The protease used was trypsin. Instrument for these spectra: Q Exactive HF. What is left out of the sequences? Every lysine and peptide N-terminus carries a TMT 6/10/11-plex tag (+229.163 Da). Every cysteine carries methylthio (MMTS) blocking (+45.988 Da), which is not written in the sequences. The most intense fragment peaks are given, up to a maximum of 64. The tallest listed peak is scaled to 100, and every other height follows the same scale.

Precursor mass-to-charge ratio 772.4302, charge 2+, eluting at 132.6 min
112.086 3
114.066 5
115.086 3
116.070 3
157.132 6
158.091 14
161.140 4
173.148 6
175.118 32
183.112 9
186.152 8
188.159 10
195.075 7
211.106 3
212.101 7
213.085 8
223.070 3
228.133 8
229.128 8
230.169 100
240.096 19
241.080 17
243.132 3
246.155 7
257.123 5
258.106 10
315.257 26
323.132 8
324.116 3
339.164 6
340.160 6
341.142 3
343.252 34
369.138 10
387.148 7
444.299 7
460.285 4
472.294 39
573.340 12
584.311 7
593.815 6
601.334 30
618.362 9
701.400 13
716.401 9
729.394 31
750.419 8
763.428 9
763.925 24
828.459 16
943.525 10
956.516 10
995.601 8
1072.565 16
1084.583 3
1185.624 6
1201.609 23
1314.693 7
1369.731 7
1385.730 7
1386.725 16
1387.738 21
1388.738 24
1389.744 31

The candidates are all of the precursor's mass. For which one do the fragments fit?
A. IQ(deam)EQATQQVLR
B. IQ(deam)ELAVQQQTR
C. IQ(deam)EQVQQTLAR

Best fit: C
Looking at matched b and y ions, we get 9 for A, 8 for B and 15 for C.

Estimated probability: 0.99
Peak identities:
mz,ion
175.118,y1
246.155,y2
460.285,y4
716.401,y6
943.525,y8
1072.565,y9
1201.609,y10
343.252,b1
472.294,b2
601.334,b3
729.394,b4
828.459,b5
956.516,b6
1084.583,b7
1185.624,b8
158.091,y1-NH3
229.128,y2-NH3
584.311,b3-NH3
315.257,a1
444.299,a2
573.340,a3
701.400,a4
763.428,prec-H2O^2+
228.133,int. QV
240.096,int. EQ-H2O
257.123,int. QQ
258.106,int. EQ
369.138,int. Q(deam)EQ-H2O
387.148,int. Q(deam)EQ
112.086,imm R-NH3
230.169,cleaved tag